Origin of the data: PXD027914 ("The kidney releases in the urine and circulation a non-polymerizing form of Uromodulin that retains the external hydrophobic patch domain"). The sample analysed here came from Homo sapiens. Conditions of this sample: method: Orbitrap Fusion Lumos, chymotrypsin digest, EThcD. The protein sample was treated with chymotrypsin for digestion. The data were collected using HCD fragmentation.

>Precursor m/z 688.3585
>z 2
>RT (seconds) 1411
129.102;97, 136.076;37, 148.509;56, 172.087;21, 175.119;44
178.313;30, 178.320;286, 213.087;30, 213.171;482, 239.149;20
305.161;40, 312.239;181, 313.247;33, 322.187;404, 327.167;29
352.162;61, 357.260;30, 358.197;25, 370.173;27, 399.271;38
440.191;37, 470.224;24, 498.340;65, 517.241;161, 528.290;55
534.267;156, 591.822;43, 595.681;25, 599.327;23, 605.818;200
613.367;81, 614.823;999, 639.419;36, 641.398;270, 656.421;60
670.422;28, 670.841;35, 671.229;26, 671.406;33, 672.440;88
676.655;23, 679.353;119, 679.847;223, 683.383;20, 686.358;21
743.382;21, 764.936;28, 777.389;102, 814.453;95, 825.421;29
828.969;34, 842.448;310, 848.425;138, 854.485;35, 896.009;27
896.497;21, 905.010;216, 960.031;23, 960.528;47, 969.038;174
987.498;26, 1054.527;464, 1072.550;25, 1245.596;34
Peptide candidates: {"LGSNRASGVPDRF": "99%"}
Modifications: none
Elemental formula: C58H94N20O19
Theoretical neutral mass: 1374.7004 Da
Error: +1.5 ppm
Share of listed intensity explained: 39%
Protein: Immunoglobulin kappa variable 2D-28 (IGKV2D-28, P01615)
Taxon: Homo sapiens
Residues whose order the peaks leave open: L1-R5, P10-D11
Assignments: {"b11": 1054.527, "y2": 322.187, "b9": 842.448, "p-NH3++": 679.847, "b12++": 605.818, "y4-NH3": 517.241, "y4": 534.267, "y8": 848.425, "p-H2O++": 679.353, "y7": 777.389, "a9": 814.453, "b5": 528.290, "y2-NH3": 305.161, "y12-NH3": 1245.596, "b9-NH3": 825.421, "y9-NH3": 987.498, "b6": 599.327, "b8": 743.382, "b7": 686.358}